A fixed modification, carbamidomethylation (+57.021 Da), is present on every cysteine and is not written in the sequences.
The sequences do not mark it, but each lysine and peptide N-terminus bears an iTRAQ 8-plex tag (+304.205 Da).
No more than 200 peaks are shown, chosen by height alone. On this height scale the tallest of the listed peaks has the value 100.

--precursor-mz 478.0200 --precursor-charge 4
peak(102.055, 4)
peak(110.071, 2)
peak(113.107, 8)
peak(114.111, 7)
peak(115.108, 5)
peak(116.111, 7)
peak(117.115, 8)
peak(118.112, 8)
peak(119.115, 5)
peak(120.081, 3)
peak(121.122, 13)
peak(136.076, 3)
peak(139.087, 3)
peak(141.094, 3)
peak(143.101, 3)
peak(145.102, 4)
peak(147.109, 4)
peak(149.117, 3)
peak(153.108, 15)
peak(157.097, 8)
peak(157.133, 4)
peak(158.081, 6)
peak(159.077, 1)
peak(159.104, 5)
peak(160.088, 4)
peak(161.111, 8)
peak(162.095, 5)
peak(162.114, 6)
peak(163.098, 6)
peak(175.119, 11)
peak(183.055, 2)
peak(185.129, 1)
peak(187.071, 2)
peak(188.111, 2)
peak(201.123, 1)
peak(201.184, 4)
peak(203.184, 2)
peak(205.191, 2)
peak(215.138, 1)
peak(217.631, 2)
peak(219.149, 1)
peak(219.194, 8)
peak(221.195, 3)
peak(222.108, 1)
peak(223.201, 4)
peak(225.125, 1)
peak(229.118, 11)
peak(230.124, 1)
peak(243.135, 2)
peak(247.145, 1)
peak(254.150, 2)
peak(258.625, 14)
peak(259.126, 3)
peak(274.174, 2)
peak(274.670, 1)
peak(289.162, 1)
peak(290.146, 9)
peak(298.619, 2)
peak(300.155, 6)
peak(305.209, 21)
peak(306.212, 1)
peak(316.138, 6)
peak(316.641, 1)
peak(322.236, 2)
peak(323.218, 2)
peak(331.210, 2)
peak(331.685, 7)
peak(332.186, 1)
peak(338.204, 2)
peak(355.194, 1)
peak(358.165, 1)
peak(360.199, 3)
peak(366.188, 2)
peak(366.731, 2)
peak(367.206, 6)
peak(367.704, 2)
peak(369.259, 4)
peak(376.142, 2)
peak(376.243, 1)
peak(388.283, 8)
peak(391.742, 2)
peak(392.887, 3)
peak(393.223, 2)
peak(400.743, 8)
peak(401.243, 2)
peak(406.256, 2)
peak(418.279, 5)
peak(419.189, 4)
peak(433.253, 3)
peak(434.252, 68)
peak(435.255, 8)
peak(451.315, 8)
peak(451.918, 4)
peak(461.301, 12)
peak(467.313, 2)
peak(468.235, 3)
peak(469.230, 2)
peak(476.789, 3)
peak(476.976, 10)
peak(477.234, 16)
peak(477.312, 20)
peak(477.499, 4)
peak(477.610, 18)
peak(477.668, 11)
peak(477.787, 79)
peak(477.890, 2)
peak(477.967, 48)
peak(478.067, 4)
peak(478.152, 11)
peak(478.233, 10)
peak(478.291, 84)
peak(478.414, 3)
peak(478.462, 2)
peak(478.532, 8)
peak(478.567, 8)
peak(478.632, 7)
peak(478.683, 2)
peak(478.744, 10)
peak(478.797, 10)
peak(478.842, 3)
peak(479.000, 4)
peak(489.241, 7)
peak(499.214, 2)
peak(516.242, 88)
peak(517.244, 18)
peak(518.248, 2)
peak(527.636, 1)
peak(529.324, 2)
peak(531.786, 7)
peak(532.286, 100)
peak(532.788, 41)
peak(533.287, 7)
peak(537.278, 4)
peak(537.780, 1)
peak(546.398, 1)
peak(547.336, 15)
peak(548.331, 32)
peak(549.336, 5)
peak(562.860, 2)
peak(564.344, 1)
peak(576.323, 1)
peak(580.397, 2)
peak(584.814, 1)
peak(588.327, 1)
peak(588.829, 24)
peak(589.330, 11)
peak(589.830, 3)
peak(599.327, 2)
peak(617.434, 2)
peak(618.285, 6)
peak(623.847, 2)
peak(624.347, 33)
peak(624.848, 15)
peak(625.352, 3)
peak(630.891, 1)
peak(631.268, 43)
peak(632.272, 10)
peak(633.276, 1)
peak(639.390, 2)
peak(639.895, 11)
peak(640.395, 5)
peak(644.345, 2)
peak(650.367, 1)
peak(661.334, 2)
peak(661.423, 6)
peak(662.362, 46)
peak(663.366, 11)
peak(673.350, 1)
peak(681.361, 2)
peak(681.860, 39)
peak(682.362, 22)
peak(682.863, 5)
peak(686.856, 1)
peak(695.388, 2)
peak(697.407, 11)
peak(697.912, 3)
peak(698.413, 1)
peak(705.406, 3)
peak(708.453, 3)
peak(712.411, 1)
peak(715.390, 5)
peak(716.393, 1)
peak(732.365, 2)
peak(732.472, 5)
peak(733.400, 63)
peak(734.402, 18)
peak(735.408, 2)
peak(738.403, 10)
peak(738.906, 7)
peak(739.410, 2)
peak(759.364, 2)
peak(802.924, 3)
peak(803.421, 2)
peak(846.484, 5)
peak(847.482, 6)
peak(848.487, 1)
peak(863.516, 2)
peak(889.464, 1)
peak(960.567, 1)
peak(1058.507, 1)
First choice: ELDAIKDPEDR
Probability correct: 0.99
Modifications: only the fixed ones | Chemical formula: C68[13C]14H137N21[15N]2O28 | Error: +5.0 ppm | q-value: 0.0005 | Observed mass: 1908.051 Da | Order taken from the database: none
Peak labels: 102.055 -> imm(E); 113.107 -> reporter ion; 114.111 -> reporter ion; 115.108 -> reporter ion; 116.111 -> reporter ion; 117.115 -> reporter ion; 118.112 -> reporter ion; 119.115 -> reporter ion; 121.122 -> reporter ion; 157.133 -> int. AI-28; 159.077 -> int. DA-28; 175.119 -> y1; 185.129 -> int. AI; 187.071 -> int. DA; 201.123 -> int. LD-28; 229.118 -> int. LD; 230.124 -> int. LD isotope; 258.625 -> y4^2+; 259.126 -> y4^2+ isotope; 290.146 -> y2; 300.155 -> int. LDA; 305.209 -> cleaved tag; 306.212 -> cleaved tag isotope; 316.138 -> y5^2+; 316.641 -> y5^2+ isotope; 355.194 -> y6^3+; 392.887 -> y7^3+; 393.223 -> y7^3+ isotope; 406.256 -> a1; 419.189 -> y3; 434.252 -> b1; 435.255 -> b1 isotope; 499.214 -> y4-17; 516.242 -> y4; 517.244 -> y4 isotope; 518.248 -> y4 2nd isotope; 529.324 -> b2-18; 532.286 -> y6^2+; 532.788 -> y6^2+ isotope; 533.287 -> y6^2+ 2nd isotope; 547.336 -> b2; 548.331 -> int. KD; 549.336 -> int. KD isotope; 588.829 -> y7^2+; 589.330 -> y7^2+ isotope; 589.830 -> y7^2+ 2nd isotope; 624.347 -> y8^2+; 624.848 -> y8^2+ isotope; 625.352 -> y8^2+ 2nd isotope; 630.891 -> b6-18^2+; 631.268 -> y5; 632.272 -> y5 isotope; 633.276 -> y5 2nd isotope; 639.895 -> b6^2+; 640.395 -> b6^2+ isotope; 644.345 -> b3-18; 662.362 -> b3; 663.366 -> b3 isotope; 673.350 -> y9-17^2+; 681.860 -> y9^2+; 682.362 -> y9^2+ isotope; 682.863 -> y9^2+ 2nd isotope; 697.407 -> b7^2+; 697.912 -> b7^2+ isotope; 698.413 -> b7^2+ 2nd isotope; 705.406 -> a4; 715.390 -> b4-18; 716.393 -> b4-18 isotope; 733.400 -> b4; 734.402 -> b4 isotope; 735.408 -> b4 2nd isotope; 738.403 -> y10^2+; 738.906 -> y10^2+ isotope; 739.410 -> y10^2+ 2nd isotope; 846.484 -> b5

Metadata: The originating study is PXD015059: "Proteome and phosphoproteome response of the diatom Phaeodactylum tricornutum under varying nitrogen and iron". Sample from Phaeodactylum tricornutum. Conditions of this sample: material: cells. Cleavage enzyme: trypsin. The experiment used LTQ Orbitrap Velos as its mass spectrometer.